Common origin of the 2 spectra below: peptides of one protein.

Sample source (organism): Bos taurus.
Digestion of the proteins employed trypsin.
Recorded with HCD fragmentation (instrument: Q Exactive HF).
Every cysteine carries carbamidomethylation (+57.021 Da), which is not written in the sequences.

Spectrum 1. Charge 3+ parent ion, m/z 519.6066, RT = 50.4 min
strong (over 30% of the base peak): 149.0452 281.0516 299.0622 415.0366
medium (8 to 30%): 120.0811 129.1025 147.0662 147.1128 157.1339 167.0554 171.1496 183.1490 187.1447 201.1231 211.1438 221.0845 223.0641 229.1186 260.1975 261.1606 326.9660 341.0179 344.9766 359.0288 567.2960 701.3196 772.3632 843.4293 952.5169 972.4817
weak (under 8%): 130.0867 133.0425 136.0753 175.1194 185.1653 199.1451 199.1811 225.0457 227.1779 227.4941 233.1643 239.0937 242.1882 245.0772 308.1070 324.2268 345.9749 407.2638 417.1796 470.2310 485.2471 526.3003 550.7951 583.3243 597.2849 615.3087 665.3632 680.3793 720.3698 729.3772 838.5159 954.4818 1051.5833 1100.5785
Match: VEDLKEYICFLK
Certainty: secure
Fragment ions:
147.1128 → y1 +K
260.1975 → y2 +L
407.2638 → y3 +F
567.2960 → y4 +C
680.3793 → y5 +I
972.4817 → y7 +EY
1100.5785 → y8 +K
550.7951 → y8 2+
729.3772 → y11 2+ +EDL
229.1186 → b2 +VE
129.1025 → y1-H2O
130.0867 → y1-NH3
242.1882 → y2-H2O
954.4818 → y7-H2O
720.3698 → y11-H2O 2+
201.1231 → a2
120.0811 → F immonium
133.0425 → C(cam) immonium
136.0753 → Y immonium

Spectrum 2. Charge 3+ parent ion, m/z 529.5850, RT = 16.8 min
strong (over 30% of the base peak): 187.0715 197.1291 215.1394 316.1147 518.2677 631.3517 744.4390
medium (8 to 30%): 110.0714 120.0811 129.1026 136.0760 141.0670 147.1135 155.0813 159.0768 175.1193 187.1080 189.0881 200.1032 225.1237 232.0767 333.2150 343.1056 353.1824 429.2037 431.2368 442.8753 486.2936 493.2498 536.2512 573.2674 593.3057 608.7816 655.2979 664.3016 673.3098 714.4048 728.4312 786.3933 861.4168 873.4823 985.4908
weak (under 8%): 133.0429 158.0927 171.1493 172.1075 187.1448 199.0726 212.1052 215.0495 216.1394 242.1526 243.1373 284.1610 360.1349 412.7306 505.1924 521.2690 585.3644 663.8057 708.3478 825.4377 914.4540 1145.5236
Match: ELQACAQLHGNSMK
Certainty: secure
Fragment ions:
147.1135 → y1 +K
536.2512 → y5
786.3933 → y7 +LH
985.4908 → y9 +AQ
493.2498 → y9 2+
1145.5236 → y10 +C
573.2674 → y10 2+
608.7816 → y11 2+ +A
243.1373 → b2 +EL
673.3098 → b6
914.4540 → b8 +QL
655.2979 → b12 2+
129.1026 → y1-H2O
663.8057 → y12-H2O 2+
664.3016 → y12-NH3 2+
225.1237 → b2-H2O
353.1824 → b3-H2O
215.1394 → a2
360.1349 → int QAC
110.0714 → H immonium
133.0429 → C(cam) immonium

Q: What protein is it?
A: Keratin, type II cytoskeletal 78 (KRT78, A6QNX5).

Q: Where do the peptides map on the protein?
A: VEDLKEYICFLK (230-241), ELQACAQLHGNSMK (304-317).

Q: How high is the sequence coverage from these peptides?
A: 5%, that is 26 of 528 residues.